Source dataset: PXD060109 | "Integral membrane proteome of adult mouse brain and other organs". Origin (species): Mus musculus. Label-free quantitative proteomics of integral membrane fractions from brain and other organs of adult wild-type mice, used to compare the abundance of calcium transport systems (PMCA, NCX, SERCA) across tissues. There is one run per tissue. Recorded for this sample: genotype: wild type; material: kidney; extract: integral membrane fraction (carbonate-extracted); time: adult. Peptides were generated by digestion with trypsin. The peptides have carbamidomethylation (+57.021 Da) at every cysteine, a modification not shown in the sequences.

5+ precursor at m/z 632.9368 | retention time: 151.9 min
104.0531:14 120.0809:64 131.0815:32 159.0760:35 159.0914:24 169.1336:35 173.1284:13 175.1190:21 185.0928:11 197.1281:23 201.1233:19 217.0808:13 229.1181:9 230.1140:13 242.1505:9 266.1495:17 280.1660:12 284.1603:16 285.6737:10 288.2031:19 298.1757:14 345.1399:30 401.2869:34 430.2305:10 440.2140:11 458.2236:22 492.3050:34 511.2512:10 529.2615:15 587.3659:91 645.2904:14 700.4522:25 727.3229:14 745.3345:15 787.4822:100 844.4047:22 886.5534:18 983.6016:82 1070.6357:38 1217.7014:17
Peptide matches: {"SAADIASEVLQTPVTMTDLFSPVSIWLLR": 0.99}
Mods: none
Chemical formula: C143H230N34O44S
Mass error: -1.6 ppm
Share of listed intensity explained: 100%
Bond coverage: 17 of 28
Protein: UDP-glucuronosyltransferase 1A7 (Ugt1a7, Q6ZQM8)
Location: 227-255
Order not fixed by the main ion series: S1-A2, S7-E8, L10-L19
Annotation: 104.0531 -> immonium M, 120.0809 -> immonium F, 131.0815 -> a2, 159.0760 -> b2, 159.0914 -> immonium W, 169.1336 -> PV-CO internal, 173.1284 -> VT-CO internal, 175.1190 -> y1, 185.0928 -> SP internal, 197.1281 -> PV internal, 201.1233 -> VT internal, 217.0808 -> SE internal, 229.1181 -> DI internal, 230.1140 -> b3, 242.1505 -> LQ internal, 266.1495 -> SPV-H2O internal, 280.1660 -> TPV-H2O internal, 284.1603 -> SPV internal, 285.6737 -> y4-NH3^2, 288.2031 -> y2, 298.1757 -> TPV internal, 345.1399 -> b4, 401.2869 -> y3, 430.2305 -> a5, 440.2140 -> b5-H2O, 458.2236 -> b5, 492.3050 -> y8^2, 511.2512 -> b6-H2O, 529.2615 -> b6, 587.3659 -> y4, 645.2904 -> PVTMTD internal, 700.4522 -> y5, 727.3229 -> b8-H2O, 745.3345 -> b8, 787.4822 -> y6, 844.4047 -> b9, 886.5534 -> y7, 983.6016 -> y8, 1070.6357 -> y9, 1217.7014 -> y10